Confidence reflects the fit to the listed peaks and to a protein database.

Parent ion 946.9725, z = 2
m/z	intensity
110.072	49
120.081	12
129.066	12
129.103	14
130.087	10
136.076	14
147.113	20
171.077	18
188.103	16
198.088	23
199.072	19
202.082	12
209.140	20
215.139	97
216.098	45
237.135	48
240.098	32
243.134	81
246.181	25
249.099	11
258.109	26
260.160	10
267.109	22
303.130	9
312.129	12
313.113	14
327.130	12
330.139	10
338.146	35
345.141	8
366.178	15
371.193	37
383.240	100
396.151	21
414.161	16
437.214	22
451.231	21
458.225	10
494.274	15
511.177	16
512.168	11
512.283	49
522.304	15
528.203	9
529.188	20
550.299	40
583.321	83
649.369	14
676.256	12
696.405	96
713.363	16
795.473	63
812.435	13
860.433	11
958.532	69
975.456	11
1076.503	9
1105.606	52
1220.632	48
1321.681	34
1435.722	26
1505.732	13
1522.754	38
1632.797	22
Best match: LEQSNTDFYVLAEHVK [secure]
Monoisotopic mass: 1891.9316 Da
Precursor error: -0.6 ppm
Cleavages seen: 14 of 15
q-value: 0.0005
Neutral mass: 1891.930 Da
Stretches of unproven order: L1-E2
Peaks accounted for: 147.113 (y1), 246.181 (y2), 383.240 (y3), 512.283 (y4), 583.321 (y5), 696.405 (y6), 795.473 (y7), 958.532 (y8), 1105.606 (y9), 1220.632 (y10), 1321.681 (y11), 1435.722 (y12), 1522.754 (y13), 243.134 (b2), 371.193 (b3), 458.225 (b4), 129.103 (y1-H2O), 130.087 (y1-NH3), 494.274 (y4-H2O), 1505.732 (y13-NH3), 1632.797 (y14-H2O), 215.139 (a2), 188.103 (internal-QS-CO), 198.088 (internal-QS-H2O), 202.082 (internal-SN), 209.140 (internal-HV-CO), 216.098 (internal-QS), 237.135 (internal-HV), 240.098 (internal-EQ-H2O), 249.099 (internal-EH-H2O), 258.109 (internal-EQ), 267.109 (internal-EH), 303.130 (internal-SNT), 312.129 (internal-QSN-H2O), 327.130 (internal-EQS-H2O), 330.139 (internal-QSN), 338.146 (internal-AEH), 345.141 (internal-EQS), 366.178 (internal-EHV), 437.214 (internal-AEHV), 451.231 (internal-LAEH), 110.072 (immonium H), 120.081 (immonium F), 136.076 (immonium Y)

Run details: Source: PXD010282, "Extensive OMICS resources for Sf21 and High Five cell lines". The study covers Spodoptera frugiperda and Trichoplusia ni. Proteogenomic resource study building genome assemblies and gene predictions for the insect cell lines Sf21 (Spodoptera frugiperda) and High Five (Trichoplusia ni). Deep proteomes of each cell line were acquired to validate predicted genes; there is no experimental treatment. Experimental condition: strain: Sf21; material: cells; extract: tryptic peptides, high pH reversed-phase prefractionated; method: MaxQuant Andromeda peak list, HCD FTMS. Proteins were digested with trypsin. The software merged each recognised isotope cluster into one peak at charge 1.